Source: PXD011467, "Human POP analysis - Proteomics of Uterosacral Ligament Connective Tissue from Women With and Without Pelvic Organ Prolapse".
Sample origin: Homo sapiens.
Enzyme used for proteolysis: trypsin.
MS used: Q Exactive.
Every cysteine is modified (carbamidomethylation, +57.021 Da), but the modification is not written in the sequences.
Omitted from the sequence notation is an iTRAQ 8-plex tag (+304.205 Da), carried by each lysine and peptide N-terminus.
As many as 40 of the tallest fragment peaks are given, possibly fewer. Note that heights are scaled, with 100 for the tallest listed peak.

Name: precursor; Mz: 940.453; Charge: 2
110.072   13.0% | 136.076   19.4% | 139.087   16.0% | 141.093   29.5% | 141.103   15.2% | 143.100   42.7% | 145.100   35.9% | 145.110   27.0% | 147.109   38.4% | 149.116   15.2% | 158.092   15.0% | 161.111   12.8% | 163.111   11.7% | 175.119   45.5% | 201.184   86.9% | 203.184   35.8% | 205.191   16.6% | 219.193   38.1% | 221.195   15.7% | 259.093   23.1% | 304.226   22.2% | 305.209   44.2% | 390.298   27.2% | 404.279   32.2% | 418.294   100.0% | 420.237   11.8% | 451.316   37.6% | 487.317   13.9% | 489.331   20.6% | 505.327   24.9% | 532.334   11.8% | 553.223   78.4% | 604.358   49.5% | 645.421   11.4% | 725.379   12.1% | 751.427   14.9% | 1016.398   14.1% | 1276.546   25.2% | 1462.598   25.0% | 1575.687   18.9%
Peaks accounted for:
175.12	y1
553.22	y4
1016.40	y8
1276.55	y10
1462.60	y12
418.29	b1
489.33	b2
604.36	b3
751.43	b4
158.09	y1-NH3
390.30	a1
What it could be:
  IADFLNSFDMSCR, 0.99
Calculated monoisotopic mass: 1878.8911 Da; Explained intensity: 36%; Bond coverage: 7 of 12; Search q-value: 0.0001; Taxon: Homo sapiens; Observed mass: 1878.891 Da